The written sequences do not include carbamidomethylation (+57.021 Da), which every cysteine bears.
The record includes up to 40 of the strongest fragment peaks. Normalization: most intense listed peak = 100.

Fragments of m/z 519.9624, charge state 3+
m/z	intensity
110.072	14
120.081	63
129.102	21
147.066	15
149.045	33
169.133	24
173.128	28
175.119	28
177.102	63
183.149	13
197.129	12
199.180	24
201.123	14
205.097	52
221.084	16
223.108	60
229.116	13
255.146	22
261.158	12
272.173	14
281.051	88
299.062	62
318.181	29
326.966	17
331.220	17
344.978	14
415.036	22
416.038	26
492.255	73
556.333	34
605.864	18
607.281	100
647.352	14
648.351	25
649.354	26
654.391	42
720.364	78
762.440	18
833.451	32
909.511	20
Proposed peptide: SYPVTIQLLPDRR [fairly high]
Chemical formula: C70H116N20O20
Calculated mass: 1556.8675 Da
Error: -1.3 ppm
Intensity explained: 15%
Fragment matches: {"223.108": "a2", "654.391": "y11++", "556.333": "y9++", "175.119": "y1", "605.864": "y10++", "331.220": "y2"}
Probable co-eluting peptide: GFLIDGYPR, 2+, precursor 519.27. Ions: b2 205.097, y2 272.173, b3 318.181, y4 492.255, y5 607.281, y6 720.364, y7 833.451

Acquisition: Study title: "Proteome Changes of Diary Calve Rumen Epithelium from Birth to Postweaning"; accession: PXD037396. Sample origin: Bos taurus. Recorded for this sample: strain: Holstein; material: rumen epithelium. Protein digestion was performed with trypsin. Setup: Q Exactive HF, HCD.